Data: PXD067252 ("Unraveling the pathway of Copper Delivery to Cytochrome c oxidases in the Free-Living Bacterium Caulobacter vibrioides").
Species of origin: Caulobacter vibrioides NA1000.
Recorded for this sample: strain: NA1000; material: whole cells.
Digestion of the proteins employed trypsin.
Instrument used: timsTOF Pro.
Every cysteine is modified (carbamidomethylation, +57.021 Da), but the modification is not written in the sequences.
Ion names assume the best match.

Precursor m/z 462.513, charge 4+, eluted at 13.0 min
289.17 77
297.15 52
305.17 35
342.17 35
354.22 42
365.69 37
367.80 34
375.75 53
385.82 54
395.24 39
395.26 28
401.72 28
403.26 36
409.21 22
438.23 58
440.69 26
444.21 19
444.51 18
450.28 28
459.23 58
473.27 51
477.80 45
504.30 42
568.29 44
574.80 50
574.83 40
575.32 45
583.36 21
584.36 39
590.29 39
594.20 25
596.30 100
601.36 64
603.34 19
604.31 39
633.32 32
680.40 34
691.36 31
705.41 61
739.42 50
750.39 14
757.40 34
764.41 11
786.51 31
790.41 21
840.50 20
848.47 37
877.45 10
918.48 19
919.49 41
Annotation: y4 (403.26), b9-18^2+ (438.23), b5 (459.23), a6 (568.29), y6-18 (583.36), b6 (596.30), y6 (601.36), y9-17 (840.50)
Top candidate: TSGGRHPVTPAGKPTKGAK
Certainty: highly likely
Calculated mass: 1846.0173 Da
Intensity explained: 21%
Backbone bonds with an ion: 4 of 18
Protein match: Large ribosomal subunit protein uL2 (rplB, B8H4D7)
Position in protein: 239-257
Protein's organism: Caulobacter vibrioides